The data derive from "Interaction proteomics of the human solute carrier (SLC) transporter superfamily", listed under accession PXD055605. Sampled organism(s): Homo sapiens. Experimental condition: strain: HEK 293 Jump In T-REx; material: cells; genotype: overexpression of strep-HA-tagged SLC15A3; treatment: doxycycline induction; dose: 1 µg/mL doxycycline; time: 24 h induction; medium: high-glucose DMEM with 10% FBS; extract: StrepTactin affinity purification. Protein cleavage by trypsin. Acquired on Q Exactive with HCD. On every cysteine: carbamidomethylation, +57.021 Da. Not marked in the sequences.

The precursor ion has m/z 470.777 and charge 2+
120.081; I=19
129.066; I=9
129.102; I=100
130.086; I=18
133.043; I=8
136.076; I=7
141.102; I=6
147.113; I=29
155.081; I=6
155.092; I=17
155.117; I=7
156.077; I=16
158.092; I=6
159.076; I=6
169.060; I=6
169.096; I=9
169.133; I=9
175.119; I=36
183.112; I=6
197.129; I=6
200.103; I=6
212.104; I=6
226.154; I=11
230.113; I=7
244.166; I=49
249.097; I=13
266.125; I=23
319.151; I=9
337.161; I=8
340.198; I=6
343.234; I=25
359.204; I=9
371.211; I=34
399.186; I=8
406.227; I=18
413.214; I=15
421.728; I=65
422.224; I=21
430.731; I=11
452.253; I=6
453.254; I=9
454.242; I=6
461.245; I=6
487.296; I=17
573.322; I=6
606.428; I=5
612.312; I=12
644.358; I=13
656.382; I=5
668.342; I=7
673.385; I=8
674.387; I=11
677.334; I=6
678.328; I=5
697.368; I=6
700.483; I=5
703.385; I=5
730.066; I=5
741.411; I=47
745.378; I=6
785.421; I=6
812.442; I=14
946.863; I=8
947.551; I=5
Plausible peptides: {"KAPAETPVK": "98%"}
Modified residues: none; Molecular formula: C42H73N11O13; Monoisotopic mass: 939.5389 Da; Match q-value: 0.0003; Source protein: RNA-binding protein 45 (RBM45, Q8IUH3); Species: Homo sapiens; Precursor neutral mass: 939.539 Da
Peak assignments:
129.10 y1-H2O
130.09 y1-NH3
147.11 y1
183.11 b2-NH3
343.23 y3
371.21 y7^2
399.19 internal PAET
573.32 y5
644.36 y6
741.41 y7
812.44 y8